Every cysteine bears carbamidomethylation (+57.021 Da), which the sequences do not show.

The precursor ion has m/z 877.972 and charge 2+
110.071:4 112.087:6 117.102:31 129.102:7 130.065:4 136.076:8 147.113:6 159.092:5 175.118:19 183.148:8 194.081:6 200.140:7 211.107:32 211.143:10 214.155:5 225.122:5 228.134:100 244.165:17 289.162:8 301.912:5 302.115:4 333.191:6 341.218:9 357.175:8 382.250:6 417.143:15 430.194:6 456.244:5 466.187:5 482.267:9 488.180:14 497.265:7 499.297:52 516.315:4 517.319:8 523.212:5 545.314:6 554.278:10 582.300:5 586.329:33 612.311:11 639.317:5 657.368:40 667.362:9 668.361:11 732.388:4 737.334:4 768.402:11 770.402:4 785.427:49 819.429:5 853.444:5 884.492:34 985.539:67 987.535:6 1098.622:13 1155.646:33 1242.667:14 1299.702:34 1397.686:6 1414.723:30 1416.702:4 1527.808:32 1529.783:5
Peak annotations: 175.118 (y1), 289.162 (y2), 499.297 (y4), 586.329 (y5), 657.368 (y6), 785.427 (y7), 884.492 (y8), 985.539 (y9), 1098.622 (y10), 1155.646 (y11), 1242.667 (y12), 1299.702 (y13), 1414.723 (y14), 1527.808 (y15), 228.134 (b2), 341.218 (b3), 456.244 (b4), 770.402 (b8), 482.267 (y4-NH3), 768.402 (y7-NH3), 1397.686 (y14-NH3), 819.429 (y16-H2O++), 211.107 (b2-NH3), 853.444 (b9-H2O), 200.140 (a2), 183.148 (PL-CO internal), 211.143 (PL internal), 357.175 (QLN(+0.98) internal), 112.087 (imm(R-NH3))
Call: VQLN(+0.98)GSGLTVQASPLNR
Posterior probability: 0.99
Mods: deamidation on N4 | Formula: C74H127N23O26 | Matched intensity: 72% | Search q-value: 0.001 | Precursor neutral mass: 1753.929 Da

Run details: Protease for the digest: trypsin. Instrument used: Q Exactive. Fragmentation used: HCD.